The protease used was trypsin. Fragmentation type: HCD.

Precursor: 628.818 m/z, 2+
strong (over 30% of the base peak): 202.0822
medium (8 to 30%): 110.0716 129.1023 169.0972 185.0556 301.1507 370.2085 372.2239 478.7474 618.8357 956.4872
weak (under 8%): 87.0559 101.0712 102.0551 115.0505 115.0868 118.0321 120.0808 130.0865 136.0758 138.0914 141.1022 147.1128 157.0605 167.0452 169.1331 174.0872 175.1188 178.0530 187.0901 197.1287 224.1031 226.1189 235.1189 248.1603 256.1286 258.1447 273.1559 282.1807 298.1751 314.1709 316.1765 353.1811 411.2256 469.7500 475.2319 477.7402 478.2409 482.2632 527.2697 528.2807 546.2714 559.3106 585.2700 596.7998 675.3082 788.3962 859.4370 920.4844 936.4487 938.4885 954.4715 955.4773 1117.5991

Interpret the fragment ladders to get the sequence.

At charge 2+, a precursor m/z of 628.818 gives a neutral mass of 1255.621 Da.

Beginning at water plus a proton (19.018), read the y ions from the C-terminus:
y1 147.1128: +128.0950 = K
y3 372.2239: +225.1111 = a mass that would fit P + Q
y4 475.2319: +103.0080 = C
y5 546.2714: +71.0395 = A
y6 675.3082: +129.0368 = E
y7 788.3962: +113.0880 = L/I
y8 859.4370: +71.0408 = A
y9 956.4872: +97.0502 = P
Remainder from the last y ion to MH+: 300.14 = a mass that would fit H + Y, or N + W

We read the b series from the N-terminus, starting from a proton (1.007):
b2 202.0822: +201.0749 = a mass that would fit N + S
b3 301.1507: +99.0685 = V

The steps fix <gap 201.0749>VPALEAC<gap 225.1111>K, where a mass stands for residues that they leave open. Each L may be isoleucine.

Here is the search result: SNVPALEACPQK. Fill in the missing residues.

SN accounts for the 201.0749 gap (calc. 201.075).
PQ accounts for the 225.1111 gap (calc. 225.111).
Peptide mass: 1255.623 Da (calculated).

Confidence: 99%
Annotated peaks: N immonium at 87.0559 | Q immonium at 101.0712 | E immonium at 102.0551 | y1-H2O at 129.1023 | y1-NH3 at 130.0865 | int PA-CO at 141.1022 | y1 at 147.1128 | int PA at 169.0972 | int VP-CO at 169.1331 | a2 at 174.0872 | b2-NH3 at 185.0556 | int VP at 197.1287 | b2 at 202.0822 | int PQ at 226.1189 | y2-NH3 at 258.1447 | a3 at 273.1559 | int PAL at 282.1807 | b3 at 301.1507 | int ALE at 314.1709 | y3 at 372.2239 | int PALE at 411.2256 | y4 at 475.2319 | y9^2+ at 478.7474 | int PALEA at 482.2632 | y10^2+ at 528.2807 | y5 at 546.2714 | int PALEAC at 585.2700 | y6 at 675.3082 | y7 at 788.3962 | y8 at 859.4370 | y9 at 956.4872